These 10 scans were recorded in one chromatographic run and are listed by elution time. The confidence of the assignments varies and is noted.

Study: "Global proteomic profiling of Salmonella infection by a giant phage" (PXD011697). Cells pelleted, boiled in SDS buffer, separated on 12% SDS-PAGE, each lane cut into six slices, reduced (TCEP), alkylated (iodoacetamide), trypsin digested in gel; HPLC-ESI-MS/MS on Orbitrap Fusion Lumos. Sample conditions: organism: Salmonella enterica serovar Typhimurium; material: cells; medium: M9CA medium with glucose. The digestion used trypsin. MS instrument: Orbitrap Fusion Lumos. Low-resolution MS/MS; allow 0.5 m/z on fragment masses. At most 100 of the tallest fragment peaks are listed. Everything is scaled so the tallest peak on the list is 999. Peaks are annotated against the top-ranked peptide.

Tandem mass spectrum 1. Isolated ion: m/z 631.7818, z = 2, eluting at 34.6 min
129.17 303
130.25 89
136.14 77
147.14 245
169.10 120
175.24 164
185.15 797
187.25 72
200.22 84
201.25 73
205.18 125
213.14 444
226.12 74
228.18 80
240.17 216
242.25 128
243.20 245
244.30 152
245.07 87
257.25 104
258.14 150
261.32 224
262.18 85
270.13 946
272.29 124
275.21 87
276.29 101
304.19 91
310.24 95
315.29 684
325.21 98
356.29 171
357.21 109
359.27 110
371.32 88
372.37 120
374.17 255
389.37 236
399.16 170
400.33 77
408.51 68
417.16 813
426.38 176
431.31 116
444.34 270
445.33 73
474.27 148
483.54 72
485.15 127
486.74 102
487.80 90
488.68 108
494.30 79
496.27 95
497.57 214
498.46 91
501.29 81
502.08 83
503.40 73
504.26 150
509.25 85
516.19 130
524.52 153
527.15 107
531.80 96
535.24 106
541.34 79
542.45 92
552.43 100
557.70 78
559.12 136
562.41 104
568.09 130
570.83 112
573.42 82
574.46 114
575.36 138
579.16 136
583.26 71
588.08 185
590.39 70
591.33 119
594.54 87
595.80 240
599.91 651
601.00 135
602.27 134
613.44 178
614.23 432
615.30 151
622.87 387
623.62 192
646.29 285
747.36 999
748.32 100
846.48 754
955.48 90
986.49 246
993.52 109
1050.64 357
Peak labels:
y_1-H2O	129.17
y_1	147.14
a_2	185.15
y_2-H2O	200.22
b_2	213.14
b_3	270.13
y_3	315.29
y_7++	374.17
b_4-H2O	399.16
b_4	417.16
y_4	444.34
y_4 iso1	445.33
b_5	516.19
y_5-H2O	541.34
p-H2O++	622.87
y_6	646.29
y_7	747.36
y_7 iso1	748.32
y_8	846.48
y_9	993.52
y_10	1050.64
First choice: (+26.02)-DAGM(+15.99)VTSDEPAK (highly likely)
Calculated mass: 1261.5496 Da

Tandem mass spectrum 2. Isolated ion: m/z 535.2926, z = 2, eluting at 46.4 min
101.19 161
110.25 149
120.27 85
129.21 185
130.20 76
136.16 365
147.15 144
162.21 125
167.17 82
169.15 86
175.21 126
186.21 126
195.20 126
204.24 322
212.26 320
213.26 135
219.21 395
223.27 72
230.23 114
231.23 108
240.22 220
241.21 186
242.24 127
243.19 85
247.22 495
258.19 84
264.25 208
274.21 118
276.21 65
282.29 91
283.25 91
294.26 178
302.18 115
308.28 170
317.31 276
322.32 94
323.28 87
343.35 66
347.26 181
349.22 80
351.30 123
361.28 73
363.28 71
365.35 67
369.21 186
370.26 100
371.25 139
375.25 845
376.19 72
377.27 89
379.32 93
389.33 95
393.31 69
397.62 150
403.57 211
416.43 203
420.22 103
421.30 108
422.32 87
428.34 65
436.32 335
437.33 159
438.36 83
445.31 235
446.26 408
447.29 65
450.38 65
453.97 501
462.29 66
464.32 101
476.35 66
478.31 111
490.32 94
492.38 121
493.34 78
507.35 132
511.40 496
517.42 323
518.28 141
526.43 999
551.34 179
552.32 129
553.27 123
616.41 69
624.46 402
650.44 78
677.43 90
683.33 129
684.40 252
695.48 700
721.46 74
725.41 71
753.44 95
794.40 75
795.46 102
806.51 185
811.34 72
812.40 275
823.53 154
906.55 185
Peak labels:
immonium H	110.25
y_1-H2O	129.21
immonium Y	136.16
y_1	147.15
a_1	162.21
y_2-H2O	186.21
y_2	204.24
a_2	219.21
b_2	247.22
y_3	317.31
a_3	347.26
b_3	375.25
b_3 iso1	376.19
b_4-H2O	428.34
y_4-H2O	436.32
b_4	446.26
b_4 iso1	447.29
b_9++	462.29
y_5	511.40
p-H2O++	526.43
b_6	616.41
y_6	624.46
y_7	695.48
a_7	725.41
b_7	753.44
y_8-NH3	806.51
y_8	823.53
b_9-NH3	906.55
First choice: (+26.02)-YGQAIGHIGK (about even) / (+26.02)-YGQAIGHLGK (about even)
I/L variants: identical fragment masses.

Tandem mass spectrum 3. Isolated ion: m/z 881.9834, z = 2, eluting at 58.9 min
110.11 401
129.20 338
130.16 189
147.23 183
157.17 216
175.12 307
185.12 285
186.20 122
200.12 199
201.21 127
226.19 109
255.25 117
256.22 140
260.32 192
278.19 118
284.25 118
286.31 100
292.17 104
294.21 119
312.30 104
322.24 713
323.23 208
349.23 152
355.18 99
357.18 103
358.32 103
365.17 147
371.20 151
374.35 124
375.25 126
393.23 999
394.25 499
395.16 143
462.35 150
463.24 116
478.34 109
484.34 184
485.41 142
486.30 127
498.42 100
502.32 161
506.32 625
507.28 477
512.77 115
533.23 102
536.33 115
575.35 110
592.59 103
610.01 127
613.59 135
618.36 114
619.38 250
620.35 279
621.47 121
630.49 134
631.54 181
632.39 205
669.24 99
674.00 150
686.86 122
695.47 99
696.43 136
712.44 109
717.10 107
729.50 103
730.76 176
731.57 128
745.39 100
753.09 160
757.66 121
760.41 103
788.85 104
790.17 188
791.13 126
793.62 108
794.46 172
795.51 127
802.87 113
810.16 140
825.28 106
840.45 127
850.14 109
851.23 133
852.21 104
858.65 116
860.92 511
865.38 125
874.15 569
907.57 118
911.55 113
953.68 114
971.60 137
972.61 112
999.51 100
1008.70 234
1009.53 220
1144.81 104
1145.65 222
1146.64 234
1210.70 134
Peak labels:
immonium H	110.11
y_1-H2O	129.20
y_1	147.23
a_2	157.17
b_2	185.12
y_2	260.32
a_3	294.21
b_3	322.24
y_3	374.35
b_4-H2O	375.25
b_4	393.23
a_5	478.34
y_4-H2O	484.34
y_4	502.32
b_5	506.32
b_6	619.38
y_5	630.49
y_13++	790.17
First choice: (+26.02)-TGHALLHTLYQQNLK (highly likely)
Calculated mass: 1761.9526 Da

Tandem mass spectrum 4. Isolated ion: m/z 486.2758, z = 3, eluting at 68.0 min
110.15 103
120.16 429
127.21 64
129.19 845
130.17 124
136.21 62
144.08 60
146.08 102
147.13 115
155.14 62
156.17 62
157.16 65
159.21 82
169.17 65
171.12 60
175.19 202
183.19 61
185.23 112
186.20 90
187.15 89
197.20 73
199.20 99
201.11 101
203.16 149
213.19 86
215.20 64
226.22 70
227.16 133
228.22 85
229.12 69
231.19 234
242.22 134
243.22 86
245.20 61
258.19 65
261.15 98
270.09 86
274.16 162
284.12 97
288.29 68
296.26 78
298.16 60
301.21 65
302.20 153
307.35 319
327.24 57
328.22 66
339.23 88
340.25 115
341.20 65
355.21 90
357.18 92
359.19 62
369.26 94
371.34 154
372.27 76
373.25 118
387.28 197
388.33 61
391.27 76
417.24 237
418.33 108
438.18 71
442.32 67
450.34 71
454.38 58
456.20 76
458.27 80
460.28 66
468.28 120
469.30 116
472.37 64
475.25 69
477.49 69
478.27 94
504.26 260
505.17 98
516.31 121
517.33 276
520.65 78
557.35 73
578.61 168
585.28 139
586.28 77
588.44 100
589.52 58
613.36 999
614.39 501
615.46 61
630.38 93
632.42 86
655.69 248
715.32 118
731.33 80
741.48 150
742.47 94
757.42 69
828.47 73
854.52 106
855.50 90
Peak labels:
immonium F	120.16
a_1	146.08
y_1-H2O	157.16
y_1	175.19
a_2	203.16
b_2	231.19
y_2 or a_3	274.16
b_3-H2O	284.12
b_3	302.20
y_5++	307.35
y_3-H2O	369.26
y_6++	371.34
y_3	387.28
y_3 iso1	388.33
b_4	417.24
y_8++	477.49
b_5	504.26
b_5 iso1	505.17
y_4	516.31
y_10++	578.61
b_6-H2O	585.28
y_5	613.36
y_5 iso1	614.39
y_6	741.48
y_6 iso1	742.47
y_7	854.52
First choice: (+26.02)-FGADSVLKPEIVR (highly likely)
Calculated mass: 1455.8086 Da

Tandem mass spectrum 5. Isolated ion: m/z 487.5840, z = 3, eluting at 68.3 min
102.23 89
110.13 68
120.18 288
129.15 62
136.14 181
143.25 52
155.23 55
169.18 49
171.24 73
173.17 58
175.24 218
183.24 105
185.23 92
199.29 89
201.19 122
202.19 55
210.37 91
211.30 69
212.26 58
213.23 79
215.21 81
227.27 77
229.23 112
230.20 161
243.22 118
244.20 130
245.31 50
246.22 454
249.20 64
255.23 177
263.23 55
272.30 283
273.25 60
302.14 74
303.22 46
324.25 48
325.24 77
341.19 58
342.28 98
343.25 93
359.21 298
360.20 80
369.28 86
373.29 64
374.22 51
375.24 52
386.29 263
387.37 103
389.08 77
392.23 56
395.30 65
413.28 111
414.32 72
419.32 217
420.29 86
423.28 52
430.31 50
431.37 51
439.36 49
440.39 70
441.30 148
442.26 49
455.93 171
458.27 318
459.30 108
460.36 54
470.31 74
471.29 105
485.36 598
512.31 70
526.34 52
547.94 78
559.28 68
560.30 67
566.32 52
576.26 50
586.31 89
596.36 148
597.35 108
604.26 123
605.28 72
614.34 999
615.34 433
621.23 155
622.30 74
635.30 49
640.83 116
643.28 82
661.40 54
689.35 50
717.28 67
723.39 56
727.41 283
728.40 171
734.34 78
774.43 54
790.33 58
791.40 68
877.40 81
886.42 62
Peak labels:
immonium Y	136.14
y_1	175.24
b_2	230.20
y_4++	243.22
y_2-NH3	255.23
y_2	272.30
b_3-H2O	341.19
b_3	359.21
b_3 iso1	360.20
y_3-NH3	369.28
y_3	386.29
b_4	458.27
b_4 iso1	459.30
y_4	485.36
y_5-H2O	596.36
b_5-NH3	604.26
y_5	614.34
y_5 iso1	615.34
b_5	621.23
b_5 iso1	622.30
y_6	727.41
y_6 iso1	728.40
b_6	734.34
First choice: DNEVYLIEVNPR (more likely than not) / NN(+0.98)EVYLIEVNPR (less likely)

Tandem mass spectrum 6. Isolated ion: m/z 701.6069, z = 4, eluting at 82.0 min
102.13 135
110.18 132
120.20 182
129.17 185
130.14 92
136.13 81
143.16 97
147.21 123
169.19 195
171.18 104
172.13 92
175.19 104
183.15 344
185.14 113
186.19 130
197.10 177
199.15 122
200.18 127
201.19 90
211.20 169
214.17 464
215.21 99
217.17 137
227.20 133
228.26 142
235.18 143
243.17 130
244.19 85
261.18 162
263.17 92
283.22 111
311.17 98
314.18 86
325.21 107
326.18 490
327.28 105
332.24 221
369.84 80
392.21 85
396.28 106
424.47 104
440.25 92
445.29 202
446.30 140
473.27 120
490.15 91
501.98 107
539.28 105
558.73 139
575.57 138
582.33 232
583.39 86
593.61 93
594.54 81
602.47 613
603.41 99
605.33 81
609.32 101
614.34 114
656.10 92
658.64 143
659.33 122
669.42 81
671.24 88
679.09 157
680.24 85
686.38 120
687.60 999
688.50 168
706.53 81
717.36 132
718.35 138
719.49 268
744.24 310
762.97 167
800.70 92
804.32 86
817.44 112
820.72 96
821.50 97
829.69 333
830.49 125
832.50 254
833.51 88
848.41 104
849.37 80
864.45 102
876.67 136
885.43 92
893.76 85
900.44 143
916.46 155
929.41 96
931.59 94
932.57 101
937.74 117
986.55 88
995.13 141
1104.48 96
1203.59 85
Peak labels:
immonium H	110.18
immonium F	120.20
y_1-H2O	129.17
y_1	147.21
a_2	186.19
b_2-NH3	197.10
b_2	214.17
y_2-H2O	243.17
y_2	261.18
a_3	283.22
b_3	311.17
y_3-H2O	314.18
y_3	332.24
y_4	445.29
y_9++	501.98
b_5	539.28
y_5	582.33
y_5 iso1	583.39
y_11++ or b_11++	602.47
b_6	686.38
y_13++	687.60
y_6	719.49
y_14++ or b_14++	744.24
y_16++	829.69
y_7	832.50
y_7 iso1	833.51
y_8	931.59
y_18++	937.74
y_19++	995.13
y_11 or b_11	1203.59
First choice: VNPIDFEN(+0.98)SEGNLGLSNAVLHHLANK (about even) / VNPIDFENSEGN(+0.98)LGLSNAVLHHLANK (less likely) / VNPIDFENSEGNLGLSNAVLHHLANK with an M+1 precursor (less likely)

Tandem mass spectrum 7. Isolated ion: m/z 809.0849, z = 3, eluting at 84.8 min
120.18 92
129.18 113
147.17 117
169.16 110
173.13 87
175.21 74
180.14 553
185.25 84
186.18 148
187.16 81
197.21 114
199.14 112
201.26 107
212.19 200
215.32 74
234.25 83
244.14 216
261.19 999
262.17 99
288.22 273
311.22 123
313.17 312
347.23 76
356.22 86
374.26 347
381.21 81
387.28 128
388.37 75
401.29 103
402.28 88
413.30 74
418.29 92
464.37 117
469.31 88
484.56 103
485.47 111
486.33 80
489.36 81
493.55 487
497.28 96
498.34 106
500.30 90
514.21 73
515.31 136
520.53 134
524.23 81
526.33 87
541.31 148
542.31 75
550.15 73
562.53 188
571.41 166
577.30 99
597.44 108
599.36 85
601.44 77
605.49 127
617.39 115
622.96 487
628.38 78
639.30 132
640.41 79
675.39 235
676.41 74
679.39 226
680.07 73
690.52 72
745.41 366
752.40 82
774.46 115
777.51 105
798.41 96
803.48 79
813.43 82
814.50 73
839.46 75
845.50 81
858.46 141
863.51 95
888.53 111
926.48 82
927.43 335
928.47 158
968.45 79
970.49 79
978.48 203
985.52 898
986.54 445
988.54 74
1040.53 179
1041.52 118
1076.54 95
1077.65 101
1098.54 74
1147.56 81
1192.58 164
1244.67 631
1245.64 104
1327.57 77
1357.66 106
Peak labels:
y_1-H2O	129.18
y_1	147.17
b_2-H2O	199.14
y_2	234.25
y_3	347.23
a_3	374.26
y_4-NH3	401.29
y_4	418.29
b_8++	464.37
y_5	489.36
y_10++	493.55
b_4-H2O	497.28
b_4-NH3	498.34
b_4	515.31
y_11++	550.15
b_10++	571.41
y_6-NH3	601.44
y_7	675.39
y_7 iso1	676.41
y_8	774.46
b_7	798.41
y_9	888.53
b_8 or y_18++	927.43
y_10-NH3	968.45
y_10	985.52
y_10 iso1	986.54
b_9	1040.53
b_9 iso1	1041.52
y_11	1098.54
b_12	1327.57
First choice: DTK(+57.02)LGPEEITADIPNVGEAALSK (more likely than not)

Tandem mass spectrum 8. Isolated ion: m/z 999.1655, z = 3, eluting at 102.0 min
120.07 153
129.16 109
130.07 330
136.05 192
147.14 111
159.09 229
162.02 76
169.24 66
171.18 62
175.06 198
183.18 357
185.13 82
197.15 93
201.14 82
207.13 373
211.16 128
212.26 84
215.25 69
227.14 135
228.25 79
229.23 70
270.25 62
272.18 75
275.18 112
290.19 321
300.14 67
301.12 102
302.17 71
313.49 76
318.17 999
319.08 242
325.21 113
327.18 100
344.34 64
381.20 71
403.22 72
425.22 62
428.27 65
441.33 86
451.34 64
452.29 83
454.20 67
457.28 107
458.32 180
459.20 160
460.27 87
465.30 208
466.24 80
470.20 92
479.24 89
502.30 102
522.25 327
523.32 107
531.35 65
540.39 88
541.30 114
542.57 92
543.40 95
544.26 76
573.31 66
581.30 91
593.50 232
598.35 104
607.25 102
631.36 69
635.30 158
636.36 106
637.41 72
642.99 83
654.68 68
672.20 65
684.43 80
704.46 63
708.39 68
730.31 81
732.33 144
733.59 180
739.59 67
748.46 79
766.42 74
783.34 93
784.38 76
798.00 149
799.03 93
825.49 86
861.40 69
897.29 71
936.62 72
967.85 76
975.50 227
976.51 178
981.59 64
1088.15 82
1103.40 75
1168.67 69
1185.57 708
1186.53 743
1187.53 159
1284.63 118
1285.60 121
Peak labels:
immonium F	120.07
immonium Y	136.05
immonium W	159.09
a_1	162.02
y_1	175.06
a_2	290.19
b_2-H2O	300.14
b_2-NH3	301.12
b_2	318.17
y_3	403.22
b_3	465.30
b_3 iso1	466.24
y_4	502.30
b_4	522.25
b_4 iso1	523.32
y_10++	593.50
y_5	631.36
b_5	635.30
y_11++	642.99
y_6	732.33
b_13-H2O++	798.00
y_7	861.40
y_8	975.50
y_8 iso1	976.51
y_10-NH3	1168.67
y_10	1185.57
y_11	1284.63
First choice: (+26.02)-YQFGLFDKEGNWTVVPINETEVVER (highly likely)
Calculated mass: 2994.4763 Da

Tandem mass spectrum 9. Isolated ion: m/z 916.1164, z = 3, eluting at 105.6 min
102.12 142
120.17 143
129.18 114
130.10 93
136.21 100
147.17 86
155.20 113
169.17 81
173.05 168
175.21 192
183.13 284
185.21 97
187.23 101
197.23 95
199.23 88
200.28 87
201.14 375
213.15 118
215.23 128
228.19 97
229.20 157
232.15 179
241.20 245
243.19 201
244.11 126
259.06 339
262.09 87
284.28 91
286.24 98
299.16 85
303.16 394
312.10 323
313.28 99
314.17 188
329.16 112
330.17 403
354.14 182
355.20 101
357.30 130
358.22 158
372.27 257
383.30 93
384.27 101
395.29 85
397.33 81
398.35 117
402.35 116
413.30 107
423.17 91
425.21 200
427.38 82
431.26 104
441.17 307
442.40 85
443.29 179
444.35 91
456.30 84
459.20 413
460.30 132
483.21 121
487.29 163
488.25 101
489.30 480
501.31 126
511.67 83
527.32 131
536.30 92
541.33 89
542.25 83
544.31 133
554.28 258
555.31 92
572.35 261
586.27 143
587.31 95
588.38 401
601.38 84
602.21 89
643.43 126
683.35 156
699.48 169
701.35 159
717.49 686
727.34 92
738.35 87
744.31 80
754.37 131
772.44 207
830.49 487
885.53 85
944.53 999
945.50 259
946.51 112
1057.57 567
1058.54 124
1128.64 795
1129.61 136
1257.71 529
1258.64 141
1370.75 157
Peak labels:
y_1	147.17
a_2	201.14
b_2	229.20
y_2-NH3	243.19
a_3	330.17
b_3	358.22
y_4	489.30
y_5	588.38
y_6	717.49
y_13++	744.31
y_8	944.53
y_8 iso1	945.50
y_9	1057.57
y_9 iso1	1058.54
y_10	1128.64
y_10 iso1	1129.61
y_11	1257.71
y_11 iso1	1258.64
First choice: LN(+0.98)EQNNANNSASETEALRAEVTQLK with an M+1 precursor (about even) / LNEQN(+0.98)NANNSASETEALRAEVTQLK with an M+1 precursor (less likely) / LNEQNN(+0.98)ANNSASETEALRAEVTQLK with an M+1 precursor (less likely) / LNEQNNAN(+0.98)NSASETEALRAEVTQLK with an M+1 precursor (less likely)

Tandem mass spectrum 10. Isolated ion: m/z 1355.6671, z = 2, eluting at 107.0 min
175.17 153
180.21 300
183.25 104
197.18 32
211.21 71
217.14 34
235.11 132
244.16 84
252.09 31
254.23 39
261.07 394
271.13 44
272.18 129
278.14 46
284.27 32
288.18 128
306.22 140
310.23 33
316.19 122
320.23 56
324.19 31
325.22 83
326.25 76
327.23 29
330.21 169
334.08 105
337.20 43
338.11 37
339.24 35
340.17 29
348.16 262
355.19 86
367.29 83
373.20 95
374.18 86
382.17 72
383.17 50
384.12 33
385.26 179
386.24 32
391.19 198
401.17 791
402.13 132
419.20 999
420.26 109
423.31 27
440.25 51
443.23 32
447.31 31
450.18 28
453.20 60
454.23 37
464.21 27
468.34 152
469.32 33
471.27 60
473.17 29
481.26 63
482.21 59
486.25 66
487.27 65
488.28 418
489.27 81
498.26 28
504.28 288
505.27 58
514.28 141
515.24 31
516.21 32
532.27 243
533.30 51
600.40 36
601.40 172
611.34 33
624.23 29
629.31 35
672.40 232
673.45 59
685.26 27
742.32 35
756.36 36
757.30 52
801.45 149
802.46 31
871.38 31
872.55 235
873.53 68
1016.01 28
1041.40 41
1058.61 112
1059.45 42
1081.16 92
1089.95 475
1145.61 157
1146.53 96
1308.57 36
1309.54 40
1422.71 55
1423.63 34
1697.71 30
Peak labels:
y_1	175.17
b_2	261.07
y_2-NH3	271.13
y_2	288.18
a_3	320.23
b_3-H2O	330.21
b_3	348.16
a_4	391.19
y_3 or b_4-H2O	401.17
b_4	419.20
b_4 iso1	420.26
y_4-NH3	471.27
y_4	488.28
y_4 iso1	489.27
a_5	504.28
b_5-H2O	514.28
b_5	532.27
b_5 iso1	533.30
y_5	601.40
b_6-H2O	611.34
b_6	629.31
y_6	672.40
y_6 iso1	673.45
b_7	742.32
y_7	801.45
y_7 iso1	802.46
y_8	872.55
y_8 iso1	873.53
y_9	1058.61
y_9 iso1	1059.45
y_19-H2O++	1081.16
y_19++	1089.95
y_10	1145.61
y_10 iso1	1146.53
y_11	1308.57
y_12	1422.71
y_12 iso1	1423.63
y_14	1697.71
First choice: LM(+15.99)SAIPLN(+0.98)GVC(+57.02)DNYSWAEAISLLR (highly likely)
Calculated mass: 2709.3142 Da